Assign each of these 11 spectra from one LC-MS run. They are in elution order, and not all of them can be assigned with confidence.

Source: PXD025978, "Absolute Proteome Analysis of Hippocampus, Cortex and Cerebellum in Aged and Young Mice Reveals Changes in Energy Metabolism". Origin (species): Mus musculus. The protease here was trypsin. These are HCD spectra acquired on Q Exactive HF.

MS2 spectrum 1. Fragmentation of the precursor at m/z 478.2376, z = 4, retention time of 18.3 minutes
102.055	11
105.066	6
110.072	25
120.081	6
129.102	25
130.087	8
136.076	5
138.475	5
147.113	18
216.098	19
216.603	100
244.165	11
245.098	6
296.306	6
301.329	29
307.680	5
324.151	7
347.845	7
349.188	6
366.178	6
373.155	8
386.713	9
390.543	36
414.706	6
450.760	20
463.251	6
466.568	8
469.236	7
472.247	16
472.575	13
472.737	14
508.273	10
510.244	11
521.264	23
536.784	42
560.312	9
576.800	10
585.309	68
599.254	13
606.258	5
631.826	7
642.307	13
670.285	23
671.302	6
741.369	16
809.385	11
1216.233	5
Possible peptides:
1. M(ox)PGAPEAAPGDGAGAGRQRK (probable)
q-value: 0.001 | Protein: Rho-associated protein kinase 2 (Rock2, P70336) | Species: Mus musculus | Neutral mass: 1908.921 Da | Order not fixed by the main ion series: M1-P2, G3-A4, P5-E6, G12-R19
What each peak is:
102.055	11	E immonium
105.066	6	n/a
110.072	25	n/a
120.081	6	n/a
129.102	25	y1-H2O
130.087	8	y1-NH3
136.076	5	n/a
138.475	5	n/a
147.113	18	y1
216.098	19	n/a
216.603	100	n/a
244.165	11	n/a
245.098	6	b2
296.306	6	n/a
301.329	29	n/a
307.680	5	n/a
324.151	7	n/a
347.845	7	n/a
349.188	6	n/a
366.178	6	n/a
373.155	8	b4
386.713	9	n/a
390.543	36	y12³⁺
414.706	6	n/a
450.760	20	y9²⁺
463.251	6	n/a
466.568	8	n/a
469.236	7	n/a
472.247	16	n/a
472.575	13	n/a
472.737	14	n/a
508.273	10	y10²⁺
510.244	11	n/a
521.264	23	n/a
536.784	42	y11²⁺
560.312	9	n/a
576.800	10	y12-NH3²⁺
585.309	68	y12²⁺
599.254	13	b6
606.258	5	n/a
631.826	7	n/a
642.307	13	n/a
670.285	23	b7
671.302	6	n/a
741.369	16	n/a
809.385	11	n/a
1216.233	5	n/a

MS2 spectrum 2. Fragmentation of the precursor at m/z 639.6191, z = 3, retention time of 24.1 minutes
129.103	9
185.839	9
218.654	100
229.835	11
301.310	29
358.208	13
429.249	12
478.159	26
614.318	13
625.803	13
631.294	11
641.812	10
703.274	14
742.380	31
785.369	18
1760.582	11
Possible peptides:
1. TM(ox)GGDPQNSGDVGAGQAGPGK (probable)
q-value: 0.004 | Protein: Capping protein inhibiting regulator of actin like (Cracdl, E9Q3M9) | Species: Mus musculus | Neutral mass: 1915.835 Da | Order not fixed by the main ion series: T1-D5, P6-Q7, N8-V12, G13-A14, G15-Q16, G18-K21
What each peak is:
129.103	9	y1-H2O
185.839	9	n/a
218.654	100	n/a
229.835	11	n/a
301.310	29	n/a
358.208	13	y4
429.249	12	y5
478.159	26	b5
614.318	13	y7
625.803	13	n/a
631.294	11	n/a
641.812	10	n/a
703.274	14	b7
742.380	31	y9
785.369	18	n/a
1760.582	11	n/a

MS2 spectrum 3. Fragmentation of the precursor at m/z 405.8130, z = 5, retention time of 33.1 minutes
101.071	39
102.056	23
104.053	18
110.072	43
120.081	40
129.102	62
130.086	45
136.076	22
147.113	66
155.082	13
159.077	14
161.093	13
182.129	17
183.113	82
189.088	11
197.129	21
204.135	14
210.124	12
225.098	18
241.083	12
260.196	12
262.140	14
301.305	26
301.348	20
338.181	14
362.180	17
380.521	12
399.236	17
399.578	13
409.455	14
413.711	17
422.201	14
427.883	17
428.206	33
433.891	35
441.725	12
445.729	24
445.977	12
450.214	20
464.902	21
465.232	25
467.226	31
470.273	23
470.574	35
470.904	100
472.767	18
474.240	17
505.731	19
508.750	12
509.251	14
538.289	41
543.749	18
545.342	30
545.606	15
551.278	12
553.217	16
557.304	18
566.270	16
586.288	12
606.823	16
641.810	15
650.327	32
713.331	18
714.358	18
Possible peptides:
1. QVQEIQSHMGRLERADK (probable)
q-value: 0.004 | Protein: Golgi SNAP receptor complex member 2 (Gosr2, O35166) | Species: Mus musculus | Neutral mass: 2024.029 Da | Order not fixed by the main ion series: Q1-I5, G10-A15
What each peak is:
101.071	39	a1
102.056	23	E immonium
104.053	18	M immonium
110.072	43	H immonium
120.081	40	n/a
129.102	62	y1-H2O
130.086	45	y1-NH3
136.076	22	n/a
147.113	66	y1
155.082	13	n/a
159.077	14	n/a
161.093	13	n/a
182.129	17	n/a
183.113	82	n/a
189.088	11	n/a
197.129	21	n/a
204.135	14	n/a
210.124	12	b2-H2O
225.098	18	n/a
241.083	12	n/a
260.196	12	n/a
262.140	14	y2
301.305	26	n/a
301.348	20	n/a
338.181	14	b3-H2O
362.180	17	n/a
380.521	12	n/a
399.236	17	int(RLE)
399.578	13	n/a
409.455	14	n/a
413.711	17	n/a
422.201	14	n/a
427.883	17	n/a
428.206	33	n/a
433.891	35	y11³⁺
441.725	12	n/a
445.729	24	n/a
445.977	12	n/a
450.214	20	n/a
464.902	21	n/a
465.232	25	n/a
467.226	31	b4-H2O
470.273	23	int(LERA)
470.574	35	n/a
470.904	100	n/a
472.767	18	y8²⁺
474.240	17	n/a
505.731	19	n/a
508.750	12	n/a
509.251	14	n/a
538.289	41	y9²⁺
543.749	18	n/a
545.342	30	n/a
545.606	15	n/a
551.278	12	n/a
553.217	16	n/a
557.304	18	n/a
566.270	16	n/a
586.288	12	n/a
606.823	16	y10²⁺
641.810	15	n/a
650.327	32	y11²⁺
713.331	18	n/a
714.358	18	y12²⁺

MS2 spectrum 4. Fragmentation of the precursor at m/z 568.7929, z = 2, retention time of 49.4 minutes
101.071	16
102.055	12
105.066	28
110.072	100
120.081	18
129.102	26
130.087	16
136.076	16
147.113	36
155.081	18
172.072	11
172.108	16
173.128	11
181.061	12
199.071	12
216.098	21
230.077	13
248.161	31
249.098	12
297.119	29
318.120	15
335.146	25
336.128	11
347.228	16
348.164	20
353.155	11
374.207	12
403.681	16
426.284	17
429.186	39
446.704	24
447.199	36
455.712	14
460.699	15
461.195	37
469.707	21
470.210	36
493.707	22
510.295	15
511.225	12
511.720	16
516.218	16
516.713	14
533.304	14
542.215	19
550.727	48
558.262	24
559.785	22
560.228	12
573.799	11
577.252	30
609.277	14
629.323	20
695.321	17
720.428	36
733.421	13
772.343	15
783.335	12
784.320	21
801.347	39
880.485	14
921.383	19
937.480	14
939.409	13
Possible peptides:
1. QANCPLYVTK (confident)
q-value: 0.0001 | Protein: Dihydropyrimidinase-related protein 4 (Dpysl4, O35098) | Species: Mus musculus | Neutral mass: 1135.571 Da | Order not fixed by the main ion series: Q1-A2, N3-C4, P5-L6
What each peak is:
101.071	16	a1
102.055	12	n/a
105.066	28	n/a
110.072	100	n/a
120.081	18	n/a
129.102	26	y1-H2O
130.087	16	y1-NH3
136.076	16	Y immonium
147.113	36	y1
155.081	18	n/a
172.072	11	n/a
172.108	16	a2
173.128	11	n/a
181.061	12	n/a
199.071	12	n/a
216.098	21	n/a
230.077	13	n/a
248.161	31	y2
249.098	12	n/a
297.119	29	b3-NH3
318.120	15	n/a
335.146	25	n/a
336.128	11	n/a
347.228	16	y3
348.164	20	n/a
353.155	11	n/a
374.207	12	int(PLY)
403.681	16	n/a
426.284	17	n/a
429.186	39	n/a
446.704	24	n/a
447.199	36	n/a
455.712	14	n/a
460.699	15	n/a
461.195	37	n/a
469.707	21	n/a
470.210	36	n/a
493.707	22	n/a
510.295	15	y4
511.225	12	n/a
511.720	16	n/a
516.218	16	n/a
516.713	14	n/a
533.304	14	n/a
542.215	19	n/a
550.727	48	n/a
558.262	24	n/a
559.785	22	prec-H2O²⁺
560.228	12	n/a
573.799	11	n/a
577.252	30	n/a
609.277	14	b6-H2O
629.323	20	n/a
695.321	17	n/a
720.428	36	y6
733.421	13	n/a
772.343	15	b7-H2O
783.335	12	n/a
784.320	21	n/a
801.347	39	n/a
880.485	14	n/a
921.383	19	n/a
937.480	14	y8
939.409	13	n/a

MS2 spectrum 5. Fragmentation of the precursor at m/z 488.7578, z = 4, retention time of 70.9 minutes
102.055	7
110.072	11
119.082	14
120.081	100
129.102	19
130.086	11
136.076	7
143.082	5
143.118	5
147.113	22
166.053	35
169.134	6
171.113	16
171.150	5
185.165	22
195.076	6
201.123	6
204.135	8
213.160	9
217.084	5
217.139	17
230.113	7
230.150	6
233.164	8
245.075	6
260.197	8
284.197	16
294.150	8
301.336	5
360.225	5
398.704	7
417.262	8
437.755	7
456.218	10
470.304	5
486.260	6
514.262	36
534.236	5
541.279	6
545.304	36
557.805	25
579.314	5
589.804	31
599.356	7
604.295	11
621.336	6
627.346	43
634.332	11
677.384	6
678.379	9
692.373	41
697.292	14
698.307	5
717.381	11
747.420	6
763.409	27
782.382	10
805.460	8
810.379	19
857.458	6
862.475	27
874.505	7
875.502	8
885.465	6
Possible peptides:
1. DRIEIFPSRMAQTIM(ox)K (likely)
2. DRIEIFPSRM(ox)AQTIMK (unlikely)
Protein: V-type proton ATPase subunit D (Atp6v1d, P57746) | Species: Mus musculus | Neutral mass: 1951.002 Da
What each peak is for the leading candidate:
102.055	7	E immonium
110.072	11	n/a
119.082	14	n/a
120.081	100	F immonium
129.102	19	y1-H2O
130.086	11	y1-NH3
136.076	7	n/a
143.082	5	n/a
143.118	5	n/a
147.113	22	y1
166.053	35	n/a
169.134	6	n/a
171.113	16	n/a
171.150	5	n/a
185.165	22	n/a
195.076	6	n/a
201.123	6	n/a
204.135	8	n/a
213.160	9	n/a
217.084	5	n/a
217.139	17	n/a
230.113	7	n/a
230.150	6	y2-CH4SO
233.164	8	n/a
245.075	6	n/a
260.197	8	n/a
284.197	16	n/a
294.150	8	y2
301.336	5	n/a
360.225	5	n/a
398.704	7	n/a
417.262	8	n/a
437.755	7	n/a
456.218	10	n/a
470.304	5	n/a
486.260	6	n/a
514.262	36	b4
534.236	5	n/a
541.279	6	y9²⁺
545.304	36	n/a
557.805	25	b9²⁺
579.314	5	n/a
589.804	31	y10²⁺
599.356	7	n/a
604.295	11	n/a
621.336	6	n/a
627.346	43	b5
634.332	11	n/a
677.384	6	n/a
678.379	9	n/a
692.373	41	n/a
697.292	14	n/a
698.307	5	n/a
717.381	11	n/a
747.420	6	n/a
763.409	27	n/a
782.382	10	n/a
805.460	8	n/a
810.379	19	n/a
857.458	6	n/a
862.475	27	n/a
874.505	7	n/a
875.502	8	n/a
885.465	6	n/a

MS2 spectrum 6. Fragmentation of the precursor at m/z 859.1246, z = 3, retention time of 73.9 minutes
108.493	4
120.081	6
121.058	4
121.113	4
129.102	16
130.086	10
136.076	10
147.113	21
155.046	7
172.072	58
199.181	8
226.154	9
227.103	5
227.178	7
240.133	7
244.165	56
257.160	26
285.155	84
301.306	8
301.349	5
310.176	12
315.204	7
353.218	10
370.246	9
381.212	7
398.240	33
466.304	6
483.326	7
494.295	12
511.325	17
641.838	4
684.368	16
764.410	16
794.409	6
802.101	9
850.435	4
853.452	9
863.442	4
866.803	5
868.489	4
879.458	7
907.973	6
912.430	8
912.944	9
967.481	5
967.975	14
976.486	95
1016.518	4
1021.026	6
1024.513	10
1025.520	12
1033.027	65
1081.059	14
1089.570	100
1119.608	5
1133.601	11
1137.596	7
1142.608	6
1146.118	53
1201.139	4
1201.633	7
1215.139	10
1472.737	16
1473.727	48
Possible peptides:
1. GNIILIPERSNSPENTRNIFYK (probable)
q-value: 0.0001 | Protein: Phospholipid phosphatase-related protein type 4 (Plppr4, Q7TME0) | Species: Mus musculus | Neutral mass: 2574.352 Da | Order not fixed by the main ion series: G1-N2, P7-E8, R9-R17, N18-F20
What each peak is:
108.493	4	n/a
120.081	6	F immonium
121.058	4	n/a
121.113	4	n/a
129.102	16	y1-H2O
130.086	10	y1-NH3
136.076	10	Y immonium
147.113	21	y1
155.046	7	b2-NH3
172.072	58	b2
199.181	8	int(II-CO)
226.154	9	n/a
227.103	5	int(PE)
227.178	7	int(II)
240.133	7	n/a
244.165	56	n/a
257.160	26	a3
285.155	84	b3
301.306	8	n/a
301.349	5	n/a
310.176	12	y2
315.204	7	n/a
353.218	10	n/a
370.246	9	a4
381.212	7	b4-NH3
398.240	33	b4
466.304	6	n/a
483.326	7	a5
494.295	12	b5-NH3
511.325	17	b5
641.838	4	n/a
684.368	16	y5
764.410	16	y19³⁺
794.409	6	n/a
802.101	9	y20³⁺
850.435	4	n/a
853.452	9	prec-NH3³⁺
863.442	4	y14²⁺
866.803	5	n/a
868.489	4	n/a
879.458	7	n/a
907.973	6	n/a
912.430	8	n/a
912.944	9	n/a
967.481	5	y16-H2O²⁺
967.975	14	y16-NH3²⁺
976.486	95	y16²⁺
1016.518	4	n/a
1021.026	6	n/a
1024.513	10	y17-NH3²⁺
1025.520	12	n/a
1033.027	65	y17²⁺
1081.059	14	y18-NH3²⁺
1089.570	100	y18²⁺
1119.608	5	n/a
1133.601	11	b20²⁺
1137.596	7	y19-NH3²⁺
1142.608	6	n/a
1146.118	53	y19²⁺
1201.139	4	n/a
1201.633	7	n/a
1215.139	10	b21²⁺
1472.737	16	n/a
1473.727	48	n/a

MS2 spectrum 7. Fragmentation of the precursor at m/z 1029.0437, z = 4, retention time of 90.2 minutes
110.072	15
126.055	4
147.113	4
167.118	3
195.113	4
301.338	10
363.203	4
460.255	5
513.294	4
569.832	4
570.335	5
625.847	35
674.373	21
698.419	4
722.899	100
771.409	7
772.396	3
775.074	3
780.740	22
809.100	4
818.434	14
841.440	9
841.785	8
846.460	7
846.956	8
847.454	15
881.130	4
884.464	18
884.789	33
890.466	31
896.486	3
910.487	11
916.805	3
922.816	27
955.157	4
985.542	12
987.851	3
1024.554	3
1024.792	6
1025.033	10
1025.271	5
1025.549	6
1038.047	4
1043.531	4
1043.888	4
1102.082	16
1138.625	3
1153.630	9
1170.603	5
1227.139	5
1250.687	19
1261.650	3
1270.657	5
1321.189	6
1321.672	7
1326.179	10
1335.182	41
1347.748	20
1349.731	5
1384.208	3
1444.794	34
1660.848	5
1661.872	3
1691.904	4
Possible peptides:
1. RVVETIQAQLLSTHDQPSAQHLSEPPPPAPGLSWGAGLK (probable)
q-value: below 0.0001 | Neutral mass: 4112.146 Da | Order not fixed by the main ion series: R1-I6, Q7-Q9, L11-D15, P17-A19, P28-A29, P30-L38
What each peak is:
110.072	15	H immonium
126.055	4	n/a
147.113	4	y1
167.118	3	int(PP-CO)
195.113	4	int(PP)
301.338	10	n/a
363.203	4	int(PPPA)
460.255	5	int(PPPPA)
513.294	4	b9²⁺
569.832	4	b10²⁺
570.335	5	b10²⁺ iso1
625.847	35	y13²⁺
674.373	21	y14²⁺
698.419	4	b6
722.899	100	y15²⁺
771.409	7	n/a
772.396	3	n/a
775.074	3	n/a
780.740	22	b21³⁺
809.100	4	n/a
818.434	14	b22³⁺
841.440	9	n/a
841.785	8	n/a
846.460	7	b15²⁺
846.956	8	b15²⁺ iso1
847.454	15	b23³⁺
881.130	4	n/a
884.464	18	n/a
884.789	33	n/a
890.466	31	b24³⁺
896.486	3	n/a
910.487	11	b16²⁺
916.805	3	n/a
922.816	27	b25³⁺
955.157	4	b26³⁺
985.542	12	y10
987.851	3	n/a
1024.554	3	prec-H2O⁴⁺
1024.792	6	prec-NH3⁴⁺
1025.033	10	prec-NH3⁴⁺ iso1
1025.271	5	n/a
1025.549	6	n/a
1038.047	4	b19²⁺
1043.531	4	b29³⁺
1043.888	4	n/a
1102.082	16	b20²⁺
1138.625	3	n/a
1153.630	9	y12
1170.603	5	b21²⁺
1227.139	5	b22²⁺
1250.687	19	y13
1261.650	3	b23-H2O²⁺
1270.657	5	b23²⁺
1321.189	6	n/a
1321.672	7	n/a
1326.179	10	b24-H2O²⁺
1335.182	41	b24²⁺
1347.748	20	y14
1349.731	5	n/a
1384.208	3	n/a
1444.794	34	y15
1660.848	5	y17
1661.872	3	n/a
1691.904	4	b15

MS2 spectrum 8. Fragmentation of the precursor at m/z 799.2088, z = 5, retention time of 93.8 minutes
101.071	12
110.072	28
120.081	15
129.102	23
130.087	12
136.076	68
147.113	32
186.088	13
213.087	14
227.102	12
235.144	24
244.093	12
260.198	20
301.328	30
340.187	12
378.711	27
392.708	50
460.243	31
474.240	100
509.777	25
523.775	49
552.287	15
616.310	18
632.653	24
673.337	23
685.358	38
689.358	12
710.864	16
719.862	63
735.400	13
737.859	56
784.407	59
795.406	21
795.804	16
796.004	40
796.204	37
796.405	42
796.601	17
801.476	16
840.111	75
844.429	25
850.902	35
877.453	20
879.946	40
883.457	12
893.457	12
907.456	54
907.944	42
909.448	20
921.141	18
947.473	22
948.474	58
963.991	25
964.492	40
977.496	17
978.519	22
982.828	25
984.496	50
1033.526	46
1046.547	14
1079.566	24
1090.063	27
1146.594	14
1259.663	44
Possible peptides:
1. YVDRIHYVGQNEPELLVAHAYTRYMGDLSGGQVLK (probable)
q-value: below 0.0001 | Protein: Heme oxygenase 2 (Hmox2, O70252) | Species: Mus musculus | Neutral mass: 3991.008 Da | Order not fixed by the main ion series: Y1-H6, P13-E14, V17-A18, Y21-D27, L28-V33
What each peak is:
101.071	12	Q immonium
110.072	28	H immonium
120.081	15	n/a
129.102	23	y1-H2O
130.087	12	y1-NH3
136.076	68	Y immonium
147.113	32	y1
186.088	13	int(GQ)
213.087	14	n/a
227.102	12	int(EP)
235.144	24	a2
244.093	12	int(NE)
260.198	20	y2
301.328	30	n/a
340.187	12	int(PEL)
378.711	27	n/a
392.708	50	b6²⁺
460.243	31	n/a
474.240	100	b7²⁺
509.777	25	n/a
523.775	49	b8²⁺
552.287	15	b9²⁺
616.310	18	b10²⁺
632.653	24	y17³⁺
673.337	23	b11²⁺
685.358	38	n/a
689.358	12	y19³⁺
710.864	16	n/a
719.862	63	n/a
735.400	13	n/a
737.859	56	b12²⁺
784.407	59	b6
795.406	21	n/a
795.804	16	prec-NH3⁵⁺
796.004	40	prec-NH3⁵⁺ iso1
796.204	37	prec-NH3⁵⁺ iso2
796.405	42	prec-NH3⁵⁺ iso3
796.601	17	n/a
801.476	16	y8
840.111	75	y23³⁺
844.429	25	y15²⁺
850.902	35	b14²⁺
877.453	20	n/a
879.946	40	y16²⁺
883.457	12	n/a
893.457	12	n/a
907.456	54	b15²⁺
907.944	42	n/a
909.448	20	n/a
921.141	18	y25³⁺
947.473	22	b7
948.474	58	y17²⁺
963.991	25	b16²⁺
964.492	40	b16²⁺ iso1
977.496	17	n/a
978.519	22	n/a
982.828	25	y27³⁺
984.496	50	n/a
1033.526	46	y19²⁺
1046.547	14	b8
1079.566	24	n/a
1090.063	27	y20²⁺
1146.594	14	n/a
1259.663	44	y23²⁺

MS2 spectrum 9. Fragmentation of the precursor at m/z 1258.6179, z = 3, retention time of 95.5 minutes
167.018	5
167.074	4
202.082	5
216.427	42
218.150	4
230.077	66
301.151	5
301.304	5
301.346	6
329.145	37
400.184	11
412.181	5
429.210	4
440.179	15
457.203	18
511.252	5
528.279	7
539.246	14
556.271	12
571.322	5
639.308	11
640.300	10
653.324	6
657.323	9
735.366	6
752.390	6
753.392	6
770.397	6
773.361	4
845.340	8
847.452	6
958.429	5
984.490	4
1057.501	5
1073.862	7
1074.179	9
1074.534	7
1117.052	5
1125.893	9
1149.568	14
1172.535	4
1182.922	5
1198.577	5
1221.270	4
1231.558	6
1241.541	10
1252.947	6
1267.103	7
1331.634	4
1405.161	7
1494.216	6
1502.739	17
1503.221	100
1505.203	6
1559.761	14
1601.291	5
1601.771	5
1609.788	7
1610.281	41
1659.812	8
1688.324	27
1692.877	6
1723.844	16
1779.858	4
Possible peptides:
1. DNVAGVTLPVFEHYHEGTDSYELTGLARGGEQLAK (probable)
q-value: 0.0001 | Protein: V-type proton ATPase subunit D (Atp6v1d, P57746) | Species: Mus musculus | Neutral mass: 3772.832 Da | Order not fixed by the main ion series: D1-N2, P9-D19, S20-L33, A34-K35
What each peak is:
167.018	5	n/a
167.074	4	n/a
202.082	5	a2
216.427	42	n/a
218.150	4	y2
230.077	66	b2
301.151	5	a3
301.304	5	n/a
301.346	6	n/a
329.145	37	b3
400.184	11	b4
412.181	5	n/a
429.210	4	a5
440.179	15	b5-NH3
457.203	18	b5
511.252	5	n/a
528.279	7	a6
539.246	14	b6-NH3
556.271	12	b6
571.322	5	n/a
639.308	11	b7-H2O
640.300	10	b7-NH3
653.324	6	n/a
657.323	9	b7
735.366	6	n/a
752.390	6	b8-H2O
753.392	6	n/a
770.397	6	b8
773.361	4	int(PVFEHY)
845.340	8	n/a
847.452	6	n/a
958.429	5	n/a
984.490	4	n/a
1057.501	5	n/a
1073.862	7	n/a
1074.179	9	n/a
1074.534	7	n/a
1117.052	5	n/a
1125.893	9	n/a
1149.568	14	n/a
1172.535	4	n/a
1182.922	5	n/a
1198.577	5	n/a
1221.270	4	n/a
1231.558	6	n/a
1241.541	10	n/a
1252.947	6	prec-NH3³⁺
1267.103	7	n/a
1331.634	4	n/a
1405.161	7	n/a
1494.216	6	y27-NH3²⁺
1502.739	17	y27²⁺
1503.221	100	n/a
1505.203	6	n/a
1559.761	14	n/a
1601.291	5	y29-NH3²⁺
1601.771	5	n/a
1609.788	7	y29²⁺
1610.281	41	n/a
1659.812	8	n/a
1688.324	27	n/a
1692.877	6	y16
1723.844	16	n/a
1779.858	4	n/a

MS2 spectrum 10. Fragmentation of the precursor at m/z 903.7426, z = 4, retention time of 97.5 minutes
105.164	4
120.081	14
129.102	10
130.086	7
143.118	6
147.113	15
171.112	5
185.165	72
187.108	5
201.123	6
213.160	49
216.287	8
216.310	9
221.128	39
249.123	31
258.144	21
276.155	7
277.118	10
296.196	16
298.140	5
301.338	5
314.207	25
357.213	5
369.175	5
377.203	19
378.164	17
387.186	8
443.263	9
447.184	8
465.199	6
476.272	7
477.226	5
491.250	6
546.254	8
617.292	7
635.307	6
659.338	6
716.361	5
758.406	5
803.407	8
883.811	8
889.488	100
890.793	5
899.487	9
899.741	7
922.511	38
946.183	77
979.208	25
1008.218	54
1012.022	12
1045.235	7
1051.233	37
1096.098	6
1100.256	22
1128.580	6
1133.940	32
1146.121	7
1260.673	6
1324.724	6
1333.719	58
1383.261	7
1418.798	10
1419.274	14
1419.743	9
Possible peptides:
1. LVTFESVAVPLQQGAEQQRRQPVFISQVVTEK (probable)
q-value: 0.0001 | Protein: Protein transport protein Sec31A (Sec31a, Q3UPL0) | Species: Mus musculus | Neutral mass: 3610.941 Da | Order not fixed by the main ion series: L1-V2, P10-V28
What each peak is:
105.164	4	n/a
120.081	14	F immonium
129.102	10	y1-H2O
130.086	7	y1-NH3
143.118	6	int(VA-CO)
147.113	15	y1
171.112	5	int(VA)
185.165	72	a2
187.108	5	int(SV)
201.123	6	int(VT)
213.160	49	b2
216.287	8	n/a
216.310	9	n/a
221.128	39	int(TF-CO)
249.123	31	int(TF)
258.144	21	y2-H2O
276.155	7	y2
277.118	10	int(FE)
296.196	16	b3-H2O
298.140	5	n/a
301.338	5	n/a
314.207	25	b3
357.213	5	int(SVAV)
369.175	5	n/a
377.203	19	y3
378.164	17	int(TFE)
387.186	8	int(ESVA)
443.263	9	b4-H2O
447.184	8	n/a
465.199	6	int(TFES)
476.272	7	y4
477.226	5	n/a
491.250	6	n/a
546.254	8	n/a
617.292	7	n/a
635.307	6	n/a
659.338	6	b6-H2O
716.361	5	n/a
758.406	5	b7-H2O
803.407	8	n/a
883.811	8	n/a
889.488	100	y23³⁺
890.793	5	n/a
899.487	9	prec-NH3⁴⁺
899.741	7	prec-NH3⁴⁺ iso1
922.511	38	y24³⁺
946.183	77	y25³⁺
979.208	25	y26³⁺
1008.218	54	y27³⁺
1012.022	12	n/a
1045.235	7	n/a
1051.233	37	y28³⁺
1096.098	6	n/a
1100.256	22	y29³⁺
1128.580	6	n/a
1133.940	32	y30³⁺
1146.121	7	n/a
1260.673	6	n/a
1324.724	6	y23-H2O²⁺
1333.719	58	y23²⁺
1383.261	7	y24²⁺
1418.798	10	n/a
1419.274	14	n/a
1419.743	9	n/a

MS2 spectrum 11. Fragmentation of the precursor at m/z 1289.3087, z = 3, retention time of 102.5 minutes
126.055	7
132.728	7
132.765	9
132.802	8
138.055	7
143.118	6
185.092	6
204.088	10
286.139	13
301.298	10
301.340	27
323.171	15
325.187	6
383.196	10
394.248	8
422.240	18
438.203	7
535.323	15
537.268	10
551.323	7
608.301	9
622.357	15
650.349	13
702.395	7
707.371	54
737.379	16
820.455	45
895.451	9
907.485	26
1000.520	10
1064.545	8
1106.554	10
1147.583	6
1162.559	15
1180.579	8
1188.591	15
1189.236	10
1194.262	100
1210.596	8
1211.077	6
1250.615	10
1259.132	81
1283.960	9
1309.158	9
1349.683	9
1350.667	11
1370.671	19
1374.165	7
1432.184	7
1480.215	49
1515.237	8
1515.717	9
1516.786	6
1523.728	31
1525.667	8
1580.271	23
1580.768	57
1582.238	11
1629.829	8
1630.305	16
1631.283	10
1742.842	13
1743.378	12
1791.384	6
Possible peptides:
1. GIDPPQVLSPDMVPPSERGTPIPDSSSTLASGEFTGVK (probable)
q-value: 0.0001 | Protein: Epidermal growth factor receptor substrate 15-like 1 (Eps15l1, Q60902) | Species: Mus musculus | Neutral mass: 3864.904 Da | Order not fixed by the main ion series: G1-D3, P5-Q6, P10-D11, P15-D24, S25-L29, A30-S31, G32-E33, F34-K38
What each peak is:
126.055	7	n/a
132.728	7	n/a
132.765	9	n/a
132.802	8	n/a
138.055	7	n/a
143.118	6	a2
185.092	6	int(SP)
204.088	10	n/a
286.139	13	b3
301.298	10	n/a
301.340	27	n/a
323.171	15	int(PPQ)
325.187	6	int(PQV)
383.196	10	b4
394.248	8	n/a
422.240	18	int(PPQV)
438.203	7	n/a
535.323	15	int(PPQVL)
537.268	10	n/a
551.323	7	y5
608.301	9	b6
622.357	15	int(PPQVLS)
650.349	13	n/a
702.395	7	n/a
707.371	54	b7
737.379	16	y7
820.455	45	b8
895.451	9	y9
907.485	26	b9
1000.520	10	n/a
1064.545	8	n/a
1106.554	10	n/a
1147.583	6	n/a
1162.559	15	n/a
1180.579	8	n/a
1188.591	15	n/a
1189.236	10	n/a
1194.262	100	y35³⁺
1210.596	8	y24²⁺
1211.077	6	n/a
1250.615	10	b12
1259.132	81	y25²⁺
1283.960	9	n/a
1309.158	9	n/a
1349.683	9	b13
1350.667	11	n/a
1370.671	19	y14
1374.165	7	y27²⁺
1432.184	7	n/a
1480.215	49	y29²⁺
1515.237	8	y30-NH3²⁺
1515.717	9	n/a
1516.786	6	n/a
1523.728	31	y30²⁺
1525.667	8	n/a
1580.271	23	y31²⁺
1580.768	57	y31²⁺ iso1
1582.238	11	n/a
1629.829	8	y32²⁺
1630.305	16	n/a
1631.283	10	n/a
1742.842	13	b17-NH3
1743.378	12	n/a
1791.384	6	n/a